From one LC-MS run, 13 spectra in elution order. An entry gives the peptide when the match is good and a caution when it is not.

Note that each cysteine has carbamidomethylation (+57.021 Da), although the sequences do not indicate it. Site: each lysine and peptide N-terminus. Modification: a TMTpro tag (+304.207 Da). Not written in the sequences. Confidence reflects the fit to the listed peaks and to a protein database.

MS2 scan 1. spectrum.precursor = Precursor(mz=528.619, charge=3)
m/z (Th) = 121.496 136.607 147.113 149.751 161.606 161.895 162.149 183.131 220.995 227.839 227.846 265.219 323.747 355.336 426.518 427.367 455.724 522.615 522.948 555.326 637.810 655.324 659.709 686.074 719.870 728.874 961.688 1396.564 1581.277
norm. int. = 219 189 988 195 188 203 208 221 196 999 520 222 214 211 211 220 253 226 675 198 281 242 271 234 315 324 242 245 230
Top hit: none found

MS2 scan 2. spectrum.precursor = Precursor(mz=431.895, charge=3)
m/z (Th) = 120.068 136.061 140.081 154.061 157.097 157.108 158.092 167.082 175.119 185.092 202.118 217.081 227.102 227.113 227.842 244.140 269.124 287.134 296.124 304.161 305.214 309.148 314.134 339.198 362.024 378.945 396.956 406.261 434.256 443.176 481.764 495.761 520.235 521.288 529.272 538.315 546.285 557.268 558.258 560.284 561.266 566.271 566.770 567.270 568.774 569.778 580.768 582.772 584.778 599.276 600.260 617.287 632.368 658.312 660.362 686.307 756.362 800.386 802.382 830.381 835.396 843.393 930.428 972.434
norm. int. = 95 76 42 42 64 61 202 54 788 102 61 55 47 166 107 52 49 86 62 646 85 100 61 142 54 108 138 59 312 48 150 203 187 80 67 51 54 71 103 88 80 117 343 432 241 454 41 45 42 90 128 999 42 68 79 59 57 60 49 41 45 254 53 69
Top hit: ESRPSEER, 90%
Peak assignments: y1 (175.119), y2 (304.161), y4 (520.235), y5 (617.287), y5 2+ (309.148), b1 (434.256), b2 (521.288), b3 2+ (339.198), b6 2+ (495.761), b7 2+ (560.284), y1-H2O (157.108), y1-NH3 (158.092), y2-NH3 (287.134), y5-H2O (599.276), y5-NH3 (600.260), y6-NH3 (756.362), y7-NH3 (843.393), b3-NH3 (660.362), a1 (406.261), internal PS-CO (157.097), internal PS-H2O (167.082), internal PS (185.092), internal SE (217.081), internal SR (244.140), internal PSE-H2O (296.124), internal PSE (314.134), internal PSEE (443.176), cleaved tag (305.214)

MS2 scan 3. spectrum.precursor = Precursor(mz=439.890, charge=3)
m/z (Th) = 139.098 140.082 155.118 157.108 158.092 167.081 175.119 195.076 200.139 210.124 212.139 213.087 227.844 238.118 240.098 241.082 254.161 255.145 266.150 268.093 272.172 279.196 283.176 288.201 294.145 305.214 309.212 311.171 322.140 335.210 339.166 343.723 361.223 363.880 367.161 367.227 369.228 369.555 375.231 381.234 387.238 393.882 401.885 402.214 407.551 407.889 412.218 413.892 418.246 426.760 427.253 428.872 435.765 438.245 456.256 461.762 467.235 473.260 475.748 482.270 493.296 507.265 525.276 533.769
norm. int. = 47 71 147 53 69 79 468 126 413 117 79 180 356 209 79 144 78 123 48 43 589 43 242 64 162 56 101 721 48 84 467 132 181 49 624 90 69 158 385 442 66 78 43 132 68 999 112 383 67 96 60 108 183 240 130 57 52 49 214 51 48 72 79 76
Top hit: none found

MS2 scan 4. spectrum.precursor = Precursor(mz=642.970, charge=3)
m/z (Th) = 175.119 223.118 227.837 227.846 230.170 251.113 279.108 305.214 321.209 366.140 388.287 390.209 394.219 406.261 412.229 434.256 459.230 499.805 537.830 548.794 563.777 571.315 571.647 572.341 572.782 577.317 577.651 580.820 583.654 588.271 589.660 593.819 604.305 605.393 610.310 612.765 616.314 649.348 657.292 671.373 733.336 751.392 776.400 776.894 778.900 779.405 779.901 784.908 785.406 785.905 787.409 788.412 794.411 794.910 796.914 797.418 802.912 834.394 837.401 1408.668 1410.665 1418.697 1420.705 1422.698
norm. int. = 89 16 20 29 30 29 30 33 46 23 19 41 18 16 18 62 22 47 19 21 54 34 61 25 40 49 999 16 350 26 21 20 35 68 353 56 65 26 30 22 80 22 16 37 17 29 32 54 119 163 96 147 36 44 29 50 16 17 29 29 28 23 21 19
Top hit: EHAKS(+79.97)ES(+79.97)SQR, 90%
Peak assignments: y1 (175.119), y3 (390.209), y4 2+ (279.108), b1 (434.256), b2 (571.315), b4 2+ (537.830), y4-H3PO4 (459.230), y5-H3PO4 (588.271), b5-H3PO4 2+ (572.341), a1 (406.261), parent-H3PO4 3+ (610.310), cleaved tag (305.214)

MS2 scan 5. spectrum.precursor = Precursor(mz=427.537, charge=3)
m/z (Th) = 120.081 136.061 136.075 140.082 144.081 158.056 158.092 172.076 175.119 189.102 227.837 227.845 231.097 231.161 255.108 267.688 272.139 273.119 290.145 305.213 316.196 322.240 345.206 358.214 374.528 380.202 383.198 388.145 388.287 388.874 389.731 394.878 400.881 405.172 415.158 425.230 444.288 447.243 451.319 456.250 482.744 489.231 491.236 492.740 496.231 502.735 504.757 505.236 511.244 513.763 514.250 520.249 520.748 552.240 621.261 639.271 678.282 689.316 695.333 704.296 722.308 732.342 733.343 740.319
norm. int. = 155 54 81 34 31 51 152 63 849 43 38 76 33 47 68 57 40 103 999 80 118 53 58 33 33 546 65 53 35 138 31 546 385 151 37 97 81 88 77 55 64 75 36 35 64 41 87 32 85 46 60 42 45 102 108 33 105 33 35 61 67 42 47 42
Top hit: RT(+79.97)SFDDR, 60%; RTS(+79.97)FDDR, 35%
Peak assignments (first sequence): y1 (175.119), y2 (290.145), y3 (405.172), y4 (552.240), y5 (639.271), b1 2+ (231.161), b5 2+ (496.231), y1-NH3 (158.092), y2-NH3 (273.119), y3-NH3 (388.145), y5-H2O (621.261), y6-H3PO4 (722.308), b3-H3PO4 2+ (316.196), b4-H3PO4 2+ (389.731), b5-H3PO4 2+ (447.243), b6-H3PO4 2+ (504.757), parent-H3PO4 3+ (394.878), F immonium (120.081), cleaved tag (305.213)

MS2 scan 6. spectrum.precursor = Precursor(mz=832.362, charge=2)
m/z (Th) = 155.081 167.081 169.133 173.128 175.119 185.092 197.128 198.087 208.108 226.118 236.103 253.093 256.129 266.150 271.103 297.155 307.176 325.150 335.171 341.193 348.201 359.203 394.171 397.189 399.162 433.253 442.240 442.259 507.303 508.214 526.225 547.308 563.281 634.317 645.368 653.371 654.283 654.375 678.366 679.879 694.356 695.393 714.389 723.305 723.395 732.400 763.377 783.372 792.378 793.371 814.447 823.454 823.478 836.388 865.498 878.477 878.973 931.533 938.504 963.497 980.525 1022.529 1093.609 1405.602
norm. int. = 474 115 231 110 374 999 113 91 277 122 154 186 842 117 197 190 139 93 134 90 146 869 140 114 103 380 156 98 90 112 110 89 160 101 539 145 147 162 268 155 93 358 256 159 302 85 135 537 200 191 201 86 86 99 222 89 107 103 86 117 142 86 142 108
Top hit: unidentified

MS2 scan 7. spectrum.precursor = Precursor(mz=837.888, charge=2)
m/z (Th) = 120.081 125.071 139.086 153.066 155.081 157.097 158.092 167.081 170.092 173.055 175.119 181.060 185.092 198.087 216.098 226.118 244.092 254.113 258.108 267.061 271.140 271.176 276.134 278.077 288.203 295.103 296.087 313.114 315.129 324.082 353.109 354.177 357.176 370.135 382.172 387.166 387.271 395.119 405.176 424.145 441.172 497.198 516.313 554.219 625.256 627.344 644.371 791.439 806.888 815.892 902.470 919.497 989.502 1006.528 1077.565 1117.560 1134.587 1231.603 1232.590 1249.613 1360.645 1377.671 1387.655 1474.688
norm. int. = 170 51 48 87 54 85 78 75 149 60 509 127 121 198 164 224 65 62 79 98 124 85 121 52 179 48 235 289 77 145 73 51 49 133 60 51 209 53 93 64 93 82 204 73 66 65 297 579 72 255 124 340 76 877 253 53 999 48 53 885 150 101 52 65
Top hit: no peptide assigned

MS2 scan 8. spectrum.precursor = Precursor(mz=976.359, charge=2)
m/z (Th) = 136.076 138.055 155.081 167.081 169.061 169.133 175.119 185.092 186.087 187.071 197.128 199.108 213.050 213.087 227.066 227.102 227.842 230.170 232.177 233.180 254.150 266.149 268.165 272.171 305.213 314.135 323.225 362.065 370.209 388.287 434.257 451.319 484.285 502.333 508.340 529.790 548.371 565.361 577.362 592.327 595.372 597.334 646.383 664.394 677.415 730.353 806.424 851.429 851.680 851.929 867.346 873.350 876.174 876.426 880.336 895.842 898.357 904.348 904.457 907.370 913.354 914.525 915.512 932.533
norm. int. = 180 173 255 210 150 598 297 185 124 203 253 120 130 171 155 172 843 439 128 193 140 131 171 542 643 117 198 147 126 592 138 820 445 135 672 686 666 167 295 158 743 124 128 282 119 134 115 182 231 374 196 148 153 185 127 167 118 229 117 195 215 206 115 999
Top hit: no reliable match

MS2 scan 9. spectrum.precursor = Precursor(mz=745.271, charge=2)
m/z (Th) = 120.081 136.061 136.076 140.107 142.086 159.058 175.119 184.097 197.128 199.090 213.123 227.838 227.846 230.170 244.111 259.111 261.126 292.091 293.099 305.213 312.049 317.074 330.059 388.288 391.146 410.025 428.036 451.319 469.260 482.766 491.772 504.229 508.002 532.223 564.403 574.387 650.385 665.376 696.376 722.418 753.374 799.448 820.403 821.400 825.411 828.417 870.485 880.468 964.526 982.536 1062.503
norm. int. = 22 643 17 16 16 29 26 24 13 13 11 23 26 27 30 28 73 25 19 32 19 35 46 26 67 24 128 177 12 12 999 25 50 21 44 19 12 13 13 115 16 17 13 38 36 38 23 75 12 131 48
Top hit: not identified

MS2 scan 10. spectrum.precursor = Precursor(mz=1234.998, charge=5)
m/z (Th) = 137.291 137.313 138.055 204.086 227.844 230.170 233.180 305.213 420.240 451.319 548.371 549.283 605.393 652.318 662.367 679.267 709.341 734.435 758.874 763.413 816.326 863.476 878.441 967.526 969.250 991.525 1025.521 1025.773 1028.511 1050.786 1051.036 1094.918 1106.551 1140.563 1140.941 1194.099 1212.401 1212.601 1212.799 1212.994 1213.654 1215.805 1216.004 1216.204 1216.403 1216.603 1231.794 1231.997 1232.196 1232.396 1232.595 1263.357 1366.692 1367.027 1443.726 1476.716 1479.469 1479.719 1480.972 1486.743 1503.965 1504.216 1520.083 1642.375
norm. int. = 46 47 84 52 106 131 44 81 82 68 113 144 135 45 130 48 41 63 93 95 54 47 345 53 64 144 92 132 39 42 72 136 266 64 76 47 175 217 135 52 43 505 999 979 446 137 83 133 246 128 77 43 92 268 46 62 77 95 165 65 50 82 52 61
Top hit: unidentified

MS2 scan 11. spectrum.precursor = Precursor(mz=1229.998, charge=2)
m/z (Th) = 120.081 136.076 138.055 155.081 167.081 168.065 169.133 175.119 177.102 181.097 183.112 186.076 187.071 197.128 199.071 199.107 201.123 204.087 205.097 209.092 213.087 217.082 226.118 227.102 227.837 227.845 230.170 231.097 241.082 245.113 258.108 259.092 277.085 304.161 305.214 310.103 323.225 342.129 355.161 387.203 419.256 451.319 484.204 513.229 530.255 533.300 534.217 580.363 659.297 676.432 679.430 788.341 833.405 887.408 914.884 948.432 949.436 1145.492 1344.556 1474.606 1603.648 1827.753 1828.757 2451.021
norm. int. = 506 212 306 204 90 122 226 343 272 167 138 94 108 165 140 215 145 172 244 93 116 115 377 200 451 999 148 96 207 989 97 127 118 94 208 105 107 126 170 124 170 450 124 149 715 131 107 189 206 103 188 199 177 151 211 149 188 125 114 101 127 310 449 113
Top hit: unassigned

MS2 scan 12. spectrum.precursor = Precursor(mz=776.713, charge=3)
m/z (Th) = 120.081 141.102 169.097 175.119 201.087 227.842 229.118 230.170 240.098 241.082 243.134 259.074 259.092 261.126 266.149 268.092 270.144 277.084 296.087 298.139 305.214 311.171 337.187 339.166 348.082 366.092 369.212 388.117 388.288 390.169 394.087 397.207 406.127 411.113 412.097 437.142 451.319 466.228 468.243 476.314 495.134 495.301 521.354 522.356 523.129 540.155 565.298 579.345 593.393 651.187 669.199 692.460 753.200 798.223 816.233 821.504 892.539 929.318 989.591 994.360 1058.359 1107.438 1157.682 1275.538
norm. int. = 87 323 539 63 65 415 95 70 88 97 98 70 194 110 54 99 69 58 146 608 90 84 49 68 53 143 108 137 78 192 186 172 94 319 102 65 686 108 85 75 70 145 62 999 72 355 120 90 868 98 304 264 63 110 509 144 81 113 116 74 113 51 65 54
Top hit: unknown

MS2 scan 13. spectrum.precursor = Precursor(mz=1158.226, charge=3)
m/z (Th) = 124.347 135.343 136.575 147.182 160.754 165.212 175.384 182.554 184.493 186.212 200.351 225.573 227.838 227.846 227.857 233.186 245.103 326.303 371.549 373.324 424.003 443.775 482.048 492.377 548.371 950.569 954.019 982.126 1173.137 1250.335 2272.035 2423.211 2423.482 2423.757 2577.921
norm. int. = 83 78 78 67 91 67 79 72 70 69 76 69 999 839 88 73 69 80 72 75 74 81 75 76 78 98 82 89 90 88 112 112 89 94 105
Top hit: unknown

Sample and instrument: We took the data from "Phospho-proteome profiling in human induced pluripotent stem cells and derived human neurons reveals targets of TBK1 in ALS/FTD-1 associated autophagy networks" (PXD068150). Material from Homo sapiens was analysed. Sample details: method: TMTpro 18-plex, Orbitrap HCD MS2. Digestion of the proteins employed trypsin. Which fragmentation method? HCD.